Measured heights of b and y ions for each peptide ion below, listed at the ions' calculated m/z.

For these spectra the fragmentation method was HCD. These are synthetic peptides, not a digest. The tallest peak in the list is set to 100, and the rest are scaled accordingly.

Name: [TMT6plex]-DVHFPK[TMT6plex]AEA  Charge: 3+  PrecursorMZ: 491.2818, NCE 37
291.1659 | 100.0 (b3++)
345.1971 | 40.0 (b1)
364.7001 | 12.0 (b4++)
372.7263 | 10.0 (y5++)
413.2265 | 2.0 (b5++)
444.2656 | 99.0 (b2)
446.2605 | 4.0 (y6++)
581.3245 | 61.0 (b3)
647.3926 | 8.0 (y4)
728.3929 | 5.0 (b4)
744.4453 | 47.0 (y5)
891.5137 | 4.0 (y6)

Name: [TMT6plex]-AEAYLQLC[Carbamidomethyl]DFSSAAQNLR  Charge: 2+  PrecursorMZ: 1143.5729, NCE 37
175.1190 | 29.0 (y1)
288.2030 | 9.0 (y2)
301.2073 | 38.0 (b1)
430.2499 | 87.0 (b2)
501.2870 | 85.0 (b3)
530.3045 | 9.0 (y4)
601.3416 | 9.0 (y5)
664.3503 | 100.0 (b4)
672.3787 | 11.0 (y6)
759.4108 | 15.0 (y7)
777.4344 | 53.0 (b5)
846.4428 | 16.0 (y8)
905.4930 | 59.0 (b6)
993.5112 | 79.0 (y9)
1018.5771 | 20.0 (b7)
1108.5382 | 12.0 (y10)
1268.5688 | 22.0 (y11)
1293.6346 | 12.0 (b9)
1381.6528 | 12.0 (y12)
1509.7114 | 9.0 (y13)
1622.7955 | 9.0 (y14)

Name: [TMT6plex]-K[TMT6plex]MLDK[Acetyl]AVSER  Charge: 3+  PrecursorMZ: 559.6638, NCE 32
175.1190 | 46.0 (y1)
294.2177 | 11.0 (b1++)
304.1616 | 2.0 (y2)
359.7379 | 15.0 (b2++)
391.1936 | 4.0 (y3)
416.2800 | 15.0 (b3++)
473.7934 | 100.0 (b4++)
490.2620 | 6.0 (y4)
558.8462 | 30.0 (b5++)
561.2991 | 11.0 (y5)
587.4281 | 2.0 (b1)
594.3647 | 52.0 (b6++)
643.8990 | 33.0 (b7++)
687.4150 | 14.0 (b8++)
731.4046 | 40.0 (y6)
751.9363 | 23.0 (b9++)
846.4316 | 10.0 (y7)
946.5796 | 2.0 (b4)
959.5156 | 4.0 (y8)
1090.5562 | 6.0 (y9)

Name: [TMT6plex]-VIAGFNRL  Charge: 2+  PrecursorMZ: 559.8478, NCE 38
132.1019 | 6.0 (y1)
288.2030 | 6.0 (y2)
329.2386 | 100.0 (b1)
402.2459 | 7.0 (y3)
442.3227 | 60.0 (b2)
494.3005 | 47.0 (b7++)
513.3598 | 48.0 (b3)
549.3143 | 3.0 (y4)
570.3813 | 97.0 (b4)
606.3358 | 23.0 (y5)
677.3729 | 72.0 (y6)
717.4497 | 49.0 (b5)
790.4570 | 90.0 (y7)
831.4926 | 31.0 (b6)

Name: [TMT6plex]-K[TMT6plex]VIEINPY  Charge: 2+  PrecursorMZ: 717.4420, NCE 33
279.1339 | 63.0 (y2)
393.1768 | 7.0 (y3)
464.8152 | 48.0 (b4++)
521.3572 | 28.0 (b5++)
578.3787 | 100.0 (b6++)
587.4281 | 4.0 (b1)
626.9051 | 7.0 (b7++)
686.4965 | 4.0 (b2)
799.5806 | 4.0 (b3)
928.6232 | 13.0 (b4)
1041.7073 | 10.0 (b5)
1155.7501 | 27.0 (b6)

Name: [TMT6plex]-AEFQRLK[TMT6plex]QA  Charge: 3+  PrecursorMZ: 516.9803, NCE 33
218.1135 | 16.0 (y2)
301.2073 | 22.0 (b1)
422.7820 | 7.0 (y5++)
430.2499 | 100.0 (b2)
431.2426 | 47.0 (b5++)
486.8112 | 11.0 (y6++)
560.3455 | 99.0 (y7++)
575.3714 | 46.0 (y3)
577.3184 | 57.0 (b3)
624.8668 | 29.0 (y8++)
688.4555 | 29.0 (y4)
705.3769 | 16.0 (b4)

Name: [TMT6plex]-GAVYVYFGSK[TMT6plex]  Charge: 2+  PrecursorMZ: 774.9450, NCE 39
287.1917 | 18.0 (b1)
358.2288 | 70.0 (b2)
376.2757 | 100.0 (y1)
457.2972 | 67.0 (b3)
463.3078 | 19.0 (y2)
520.3292 | 40.0 (y3)
620.3605 | 65.0 (b4)
667.3976 | 28.0 (y4)
719.4290 | 60.0 (b5)
830.4610 | 31.0 (y5)
882.4922 | 24.0 (b6)
929.5294 | 13.0 (y6)
1029.5607 | 9.0 (b7)

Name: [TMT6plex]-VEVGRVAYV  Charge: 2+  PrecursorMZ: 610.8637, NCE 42
118.0863 | 6.8 (y1)
281.1496 | 46.6 (y2)
329.2386 | 52.1 (b1)
352.1867 | 2.7 (y3)
385.7397 | 95.9 (b5++)
435.2740 | 12.3 (b6++)
458.2812 | 100.0 (b2)
470.7925 | 21.9 (b7++)
552.3242 | 16.4 (b8++)
557.3496 | 67.1 (b3)
607.3562 | 5.5 (y5)
614.3711 | 35.6 (b4)
664.3777 | 31.5 (y6)
763.4461 | 49.3 (y7)
770.4722 | 2.7 (b5)
892.4887 | 50.7 (y8)

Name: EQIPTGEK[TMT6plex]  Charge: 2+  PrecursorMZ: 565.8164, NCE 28
258.1085 | 50.0 (b2)
371.1925 | 5.0 (b3)
376.2757 | 10.0 (y1)
380.7238 | 40.0 (y5++)
437.2658 | 5.0 (y6++)
505.3183 | 4.0 (y2)
562.3398 | 20.0 (y3)
663.3875 | 16.0 (y4)
760.4402 | 100.0 (y5)
873.5243 | 6.0 (y6)

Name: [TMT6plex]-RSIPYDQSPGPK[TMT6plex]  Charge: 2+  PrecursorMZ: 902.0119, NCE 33
376.2757 | 4.0 (y1)
386.2713 | 12.0 (b1)
473.3285 | 20.0 (y2)
481.2689 | 2.0 (b6++)
530.3500 | 6.0 (y3)
545.2982 | 2.0 (b7++)
586.3874 | 17.0 (b3)
588.8141 | 3.0 (b8++)
627.4027 | 60.0 (y4)
665.8513 | 3.0 (b10++)
714.4348 | 11.0 (y5)
842.4933 | 57.0 (y6)
846.5035 | 4.0 (b5)
957.5203 | 3.0 (y7)
961.5305 | 100.0 (b6)
1089.5890 | 4.0 (b7)
1176.6211 | 9.0 (b8)
1217.6364 | 18.0 (y9)
1330.6953 | 6.0 (b10)
1417.7524 | 3.0 (y11)